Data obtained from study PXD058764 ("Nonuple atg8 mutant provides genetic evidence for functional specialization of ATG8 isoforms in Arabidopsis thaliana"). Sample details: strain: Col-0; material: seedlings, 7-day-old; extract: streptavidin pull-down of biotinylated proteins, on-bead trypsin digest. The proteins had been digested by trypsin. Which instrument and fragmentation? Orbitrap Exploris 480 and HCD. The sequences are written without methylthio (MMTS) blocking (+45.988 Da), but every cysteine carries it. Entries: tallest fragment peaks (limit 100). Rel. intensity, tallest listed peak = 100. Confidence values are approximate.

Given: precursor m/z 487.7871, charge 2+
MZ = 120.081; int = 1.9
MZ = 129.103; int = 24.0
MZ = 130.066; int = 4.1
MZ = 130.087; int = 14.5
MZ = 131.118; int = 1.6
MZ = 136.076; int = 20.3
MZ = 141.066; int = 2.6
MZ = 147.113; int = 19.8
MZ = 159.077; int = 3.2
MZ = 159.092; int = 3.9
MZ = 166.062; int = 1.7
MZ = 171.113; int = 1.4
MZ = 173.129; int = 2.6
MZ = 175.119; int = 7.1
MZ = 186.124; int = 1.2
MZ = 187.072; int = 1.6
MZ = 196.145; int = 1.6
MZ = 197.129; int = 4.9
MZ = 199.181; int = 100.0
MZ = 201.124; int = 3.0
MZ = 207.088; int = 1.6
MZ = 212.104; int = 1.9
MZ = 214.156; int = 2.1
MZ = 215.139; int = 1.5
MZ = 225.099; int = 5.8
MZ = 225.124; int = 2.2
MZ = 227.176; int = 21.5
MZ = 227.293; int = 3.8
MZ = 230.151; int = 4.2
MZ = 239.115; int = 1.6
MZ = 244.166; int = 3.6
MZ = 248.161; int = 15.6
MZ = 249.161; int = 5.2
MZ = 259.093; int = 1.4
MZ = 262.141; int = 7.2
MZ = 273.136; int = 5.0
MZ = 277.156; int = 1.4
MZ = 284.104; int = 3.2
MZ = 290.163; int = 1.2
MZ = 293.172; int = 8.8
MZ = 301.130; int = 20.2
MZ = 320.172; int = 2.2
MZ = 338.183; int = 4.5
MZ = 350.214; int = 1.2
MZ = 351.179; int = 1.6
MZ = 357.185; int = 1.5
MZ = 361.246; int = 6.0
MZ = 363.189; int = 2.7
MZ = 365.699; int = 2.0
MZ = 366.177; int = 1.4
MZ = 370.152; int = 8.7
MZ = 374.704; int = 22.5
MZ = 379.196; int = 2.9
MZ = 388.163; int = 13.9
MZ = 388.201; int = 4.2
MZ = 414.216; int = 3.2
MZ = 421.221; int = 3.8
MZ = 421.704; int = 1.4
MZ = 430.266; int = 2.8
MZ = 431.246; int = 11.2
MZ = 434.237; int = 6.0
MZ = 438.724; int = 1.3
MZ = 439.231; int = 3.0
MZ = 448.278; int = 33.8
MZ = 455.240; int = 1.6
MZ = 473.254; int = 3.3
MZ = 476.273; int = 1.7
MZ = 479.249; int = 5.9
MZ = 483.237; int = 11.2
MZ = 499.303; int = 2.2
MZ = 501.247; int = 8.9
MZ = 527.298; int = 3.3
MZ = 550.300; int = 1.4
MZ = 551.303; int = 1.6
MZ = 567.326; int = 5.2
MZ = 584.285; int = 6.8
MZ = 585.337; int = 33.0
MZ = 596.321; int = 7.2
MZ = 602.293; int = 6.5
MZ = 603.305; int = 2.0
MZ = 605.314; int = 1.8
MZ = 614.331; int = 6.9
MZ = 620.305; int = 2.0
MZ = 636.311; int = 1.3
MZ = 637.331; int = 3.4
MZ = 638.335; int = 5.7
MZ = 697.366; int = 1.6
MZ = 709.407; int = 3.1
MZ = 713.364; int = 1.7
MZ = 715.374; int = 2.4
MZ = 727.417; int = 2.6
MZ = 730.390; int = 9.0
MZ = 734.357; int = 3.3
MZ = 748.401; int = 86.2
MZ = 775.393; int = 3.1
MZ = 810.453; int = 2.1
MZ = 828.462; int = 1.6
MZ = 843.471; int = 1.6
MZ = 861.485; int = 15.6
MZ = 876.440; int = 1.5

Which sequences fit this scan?
LIYHSITK - 0.99

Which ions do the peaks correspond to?
129.103 y1-H2O
130.087 y1-NH3
136.076 immonium Y
147.113 y1
173.129 internal-SI-CO
197.129 internal-IT-H2O
199.181 a2
201.124 internal-SI
207.088 internal-HS-H2O
215.139 internal-IT
225.099 internal-HS
227.176 b2
230.151 y2-H2O
248.161 y2
249.161 internal-IY-CO
273.136 internal-YH-CO
277.156 internal-IY
293.172 y5++
301.130 internal-YH
320.172 internal-HSI-H2O
338.183 internal-HSI
361.246 y3
365.699 y6-H2O++
370.152 internal-YHS-H2O
374.704 y6++
388.163 internal-YHS
414.216 internal-IYH
430.266 y4-H2O
431.246 y7++
439.231 internal-HSIT
448.278 y4
499.303 a4
501.247 internal-IYHS
527.298 b4
567.326 y5-H2O
585.337 y5
596.321 b5-H2O
614.331 b5
709.407 b6-H2O
727.417 b6
730.390 y6-H2O
748.401 y6
810.453 b7-H2O
828.462 b7
843.471 y7-H2O
861.485 y7

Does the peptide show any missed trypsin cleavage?
None present.

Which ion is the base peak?
m/z: 199.181 | Ion: a2 | Description: the first 2 residues (LI), charge 1+, minus CO

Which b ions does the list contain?
b2, b4, b5, b6 and b7.